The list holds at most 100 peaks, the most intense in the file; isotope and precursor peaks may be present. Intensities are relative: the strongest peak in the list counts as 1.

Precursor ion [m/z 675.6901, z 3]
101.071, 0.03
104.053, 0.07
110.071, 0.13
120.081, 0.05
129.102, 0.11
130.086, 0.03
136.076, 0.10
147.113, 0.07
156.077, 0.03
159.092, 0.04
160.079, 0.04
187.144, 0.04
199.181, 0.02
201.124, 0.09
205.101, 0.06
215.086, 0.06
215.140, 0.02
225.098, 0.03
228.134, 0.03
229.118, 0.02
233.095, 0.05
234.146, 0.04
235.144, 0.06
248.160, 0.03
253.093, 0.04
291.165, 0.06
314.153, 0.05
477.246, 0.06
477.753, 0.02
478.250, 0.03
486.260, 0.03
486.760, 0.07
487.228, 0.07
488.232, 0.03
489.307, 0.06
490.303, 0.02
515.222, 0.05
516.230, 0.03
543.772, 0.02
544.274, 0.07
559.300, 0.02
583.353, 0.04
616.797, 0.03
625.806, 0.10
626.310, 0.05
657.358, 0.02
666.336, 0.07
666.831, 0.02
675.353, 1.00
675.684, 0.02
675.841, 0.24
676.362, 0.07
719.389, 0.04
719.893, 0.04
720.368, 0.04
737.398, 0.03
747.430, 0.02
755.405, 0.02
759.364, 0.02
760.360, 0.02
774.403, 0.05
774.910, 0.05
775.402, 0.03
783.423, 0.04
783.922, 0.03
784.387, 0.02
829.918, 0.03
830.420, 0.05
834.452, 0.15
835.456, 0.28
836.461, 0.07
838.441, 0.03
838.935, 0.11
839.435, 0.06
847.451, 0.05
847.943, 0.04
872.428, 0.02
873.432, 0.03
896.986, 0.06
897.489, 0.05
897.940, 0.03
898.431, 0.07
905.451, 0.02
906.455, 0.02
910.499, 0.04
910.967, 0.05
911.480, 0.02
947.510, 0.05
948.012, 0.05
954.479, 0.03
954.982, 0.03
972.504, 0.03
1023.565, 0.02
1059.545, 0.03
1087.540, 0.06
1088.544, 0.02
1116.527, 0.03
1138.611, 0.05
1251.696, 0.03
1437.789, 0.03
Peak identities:
y1: 147.113
y4: 490.303
y6: 747.430
y7: 910.499
y9: 1138.611
y10: 1251.696
y11: 1437.789
y11²⁺: 719.389
y12²⁺: 783.423
y13²⁺: 847.451
y14²⁺: 896.986
y15²⁺: 947.510
b2: 233.095
y1-H2O: 129.102
y1-NH3: 130.086
y12-H2O²⁺: 774.403
y12-NH3²⁺: 774.910
y13-H2O²⁺: 838.441
y13-NH3²⁺: 838.935
b2-H2O: 215.086
b3-H2O: 314.153
a2: 205.101
prec³⁺: 675.684
imm Q: 101.071
imm M: 104.053
imm Y: 136.076
imm W: 159.092
y11²⁺+i: 719.893
y12²⁺+i: 783.922
y13-NH3²⁺+i: 839.435
y14²⁺+i: 897.489
y15²⁺+i: 948.012
Best hit: MTVQQWIDLYEKNTKK - very strong, 99%
Mods: none; Mass error: +4.1 ppm; Explained intensity: 27%; Bond coverage: 11 of 15; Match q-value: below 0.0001; Species: Cellulophaga lytica; Observed mass: 2024.048 Da; Residues the ladder does not order: D8-L9, E11-K12, N13-K15

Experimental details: Species listed for the study: Cellulophaga lytica and Pseudosulfitobacter pseudonitzschiae. The sample: material: cells from agar colonies; medium: RMAR agar (1.2% agar). Digestion protease: trypsin. MS2 spectra: HCD, acquired on Orbitrap Exploris 480.